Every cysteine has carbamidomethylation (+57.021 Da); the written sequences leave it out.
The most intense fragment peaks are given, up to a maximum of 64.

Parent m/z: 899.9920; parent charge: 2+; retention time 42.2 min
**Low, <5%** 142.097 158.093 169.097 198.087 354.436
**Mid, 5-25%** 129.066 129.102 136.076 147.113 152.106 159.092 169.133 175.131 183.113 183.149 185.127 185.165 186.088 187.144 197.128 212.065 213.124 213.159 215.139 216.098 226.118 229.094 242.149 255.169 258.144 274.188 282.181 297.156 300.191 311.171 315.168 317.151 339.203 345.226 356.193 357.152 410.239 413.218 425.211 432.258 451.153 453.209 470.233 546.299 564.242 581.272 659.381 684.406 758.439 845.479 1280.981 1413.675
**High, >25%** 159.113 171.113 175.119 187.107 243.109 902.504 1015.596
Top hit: SVLGANNQLGSVLNSAVR
Chance of being right: 99%
Calculated mass: 1797.9697 Da | Explained intensity: 74% | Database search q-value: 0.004 | Protein: Protein HflC (LMG27198_26030, A0A9W6GV47) | Precursor neutral mass: 1797.969 Da
Assigned peaks: internal GA at 129.066 | y1-NH3 at 158.093 | a2 at 159.113 | b2-H2O at 169.097 | internal LG at 171.113 | y1 at 175.119 | internal VL-CO at 185.165 | internal AN at 186.088 | b2 at 187.107 | internal VL at 213.159 | internal NN at 229.094 | internal QL at 242.149 | internal NQ at 243.109 | internal LGS at 258.144 | y2 at 274.188 | b3-H2O at 282.181 | internal LNS-H2O at 297.156 | b3 at 300.191 | internal LNS at 315.168 | b4-H2O at 339.203 | y3 at 345.226 | internal NQL at 356.193 | internal NNQ at 357.152 | b5-H2O at 410.239 | y4 at 432.258 | internal NNQL at 470.233 | y5 at 546.299 | y6 at 659.381 | y7 at 758.439 | y8 at 845.479 | y9 at 902.504 | y10 at 1015.596

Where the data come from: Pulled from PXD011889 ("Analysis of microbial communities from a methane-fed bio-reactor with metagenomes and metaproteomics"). Microbial communities from a methane-fed bioreactor using selenate as the electron acceptor were studied to link community members to methane oxidation and selenate reduction. Metagenomes from biological replicates served as the protein database for metaproteomic detection of expressed proteins. Sample details: organism: bioreactor microbial community (Methylocystis, Pseudoxanthomonas, Meiothermus); treatment: methane with selenate as electron acceptor. Proteolysis: trypsin. The mass spectrometer used was Q Exactive Plus, with HCD as the fragmentation method.